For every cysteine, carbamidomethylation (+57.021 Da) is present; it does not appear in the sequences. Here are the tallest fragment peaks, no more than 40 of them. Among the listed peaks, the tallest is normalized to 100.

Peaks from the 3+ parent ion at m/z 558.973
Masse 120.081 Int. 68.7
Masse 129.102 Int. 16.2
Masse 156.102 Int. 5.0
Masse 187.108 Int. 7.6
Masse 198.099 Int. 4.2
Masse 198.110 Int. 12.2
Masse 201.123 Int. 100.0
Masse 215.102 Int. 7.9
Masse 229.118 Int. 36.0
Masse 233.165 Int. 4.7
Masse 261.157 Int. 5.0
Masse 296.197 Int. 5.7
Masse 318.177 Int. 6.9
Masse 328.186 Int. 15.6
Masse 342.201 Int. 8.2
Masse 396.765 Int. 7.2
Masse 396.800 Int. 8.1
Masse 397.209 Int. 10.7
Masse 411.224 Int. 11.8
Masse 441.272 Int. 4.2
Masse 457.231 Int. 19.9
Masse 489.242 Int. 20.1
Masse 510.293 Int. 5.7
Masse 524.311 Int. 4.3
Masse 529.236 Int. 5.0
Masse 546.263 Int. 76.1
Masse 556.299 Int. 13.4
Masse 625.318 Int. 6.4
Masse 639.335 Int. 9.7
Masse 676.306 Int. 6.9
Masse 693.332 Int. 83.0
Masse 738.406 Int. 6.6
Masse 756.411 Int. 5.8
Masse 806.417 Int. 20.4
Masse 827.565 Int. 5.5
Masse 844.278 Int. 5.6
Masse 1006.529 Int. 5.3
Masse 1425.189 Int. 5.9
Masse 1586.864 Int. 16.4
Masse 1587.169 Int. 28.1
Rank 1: DIIDVLSLLFGGNGNK - 99%
Molecular formula: C75H123N19O24
Monoisotopic mass: 1673.8988 Da
Organism: Schistosoma mansoni
Residues the ladder does not order: D1-I2, G12-N13, N15-K16
Peak identities:
261.157	y2+ +NK
318.177	y3+ +G
489.242	y5+ +GN
546.263	y6+ +G
693.332	y7+ +F
806.417	y8+ +L
1006.529	y10+ +SL
229.118	b2+ +DI
342.201	b3+ +I
457.231	b4+ +D
556.299	b5+ +V
756.411	b7+ +LS
129.102	y1-H2O+
529.236	y6-NH3+
676.306	y7-NH3+
738.406	b7-H2O+
201.123	a2+
187.108	int DV-CO
215.102	int DV
328.186	int IDV
441.272	int IIDV
120.081	imm(F)

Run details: The sample material stems from Schistosoma mansoni. Sample conditions: material: esophageal fragment; time: adult, 45 days after mouse infection. Peptides were generated by digestion with trypsin.